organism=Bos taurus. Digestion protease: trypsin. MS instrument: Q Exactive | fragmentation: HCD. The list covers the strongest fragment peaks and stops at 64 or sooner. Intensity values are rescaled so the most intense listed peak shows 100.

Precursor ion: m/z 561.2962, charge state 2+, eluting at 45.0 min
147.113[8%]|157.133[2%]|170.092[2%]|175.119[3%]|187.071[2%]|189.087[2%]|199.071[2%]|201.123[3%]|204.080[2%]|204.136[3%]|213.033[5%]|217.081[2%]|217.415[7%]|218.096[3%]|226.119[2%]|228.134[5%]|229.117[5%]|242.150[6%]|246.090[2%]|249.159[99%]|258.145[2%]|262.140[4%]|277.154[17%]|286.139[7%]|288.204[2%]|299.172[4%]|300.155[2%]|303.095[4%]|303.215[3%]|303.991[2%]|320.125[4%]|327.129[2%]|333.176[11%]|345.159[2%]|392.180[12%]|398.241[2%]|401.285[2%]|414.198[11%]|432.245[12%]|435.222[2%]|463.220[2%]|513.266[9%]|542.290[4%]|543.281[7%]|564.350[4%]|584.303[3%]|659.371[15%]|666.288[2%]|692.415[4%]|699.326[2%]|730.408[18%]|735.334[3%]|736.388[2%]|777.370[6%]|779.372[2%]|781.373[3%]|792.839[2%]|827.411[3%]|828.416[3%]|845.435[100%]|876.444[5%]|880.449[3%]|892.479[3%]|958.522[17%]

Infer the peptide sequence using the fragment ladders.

Converting the precursor at m/z 561.2962 (2+) to neutral mass gives 1120.578 Da.

The y-ion series, read from the C-terminus, with a start of 19.018 (water plus a proton):
y1 147.113: +128.095 = K
y2 262.140: +115.027 = D
y3 333.176: +71.036 = A
y4 432.245: +99.069 = V
y6 659.371: +227.126 = a gap consistent with A + R, or L/I + N, or Q + V
y7 730.408: +71.037 = A
y8 845.435: +115.027 = D
y9 958.522: +113.087 = L/I
Last y ion to MH+: 163.06 = Y

b fragments, read from the N-terminus, starting with one proton (1.007):
b2 277.154: +276.147 = a gap consistent with L/I + Y
b3 392.180: +115.026 = D
b4 463.220: +71.040 = A

Reading, N- to C-terminus: YLDA(227.126 Da)VADK (unresolved stretches are given as masses). L stands for leucine or isoleucine, which have the same mass.

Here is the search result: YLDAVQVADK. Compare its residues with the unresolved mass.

The gap of 227.126 is VQ, calculated 227.127.
Its calculated mass is 1120.576 Da, and the precursor gives 1120.578.

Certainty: 0.99
Fragment assignments: 147.113 y1 | 262.140 y2 | 333.176 y3 | 432.245 y4 | 659.371 y6 | 730.408 y7 | 845.435 y8 | 958.522 y9 | 277.154 b2 | 392.180 b3 | 463.220 b4 | 542.290 y5-H2O | 543.281 y5-NH3 | 828.416 y8-NH3 | 249.159 a2 | 435.222 a4 | 187.071 int. DA | 201.123 int. LD-CO | 228.134 int. VQ | 229.117 int. LD | 286.139 int. DAV | 299.172 int. AVQ | 300.155 int. LDA | 398.241 int. AVQV | 414.198 int. DAVQ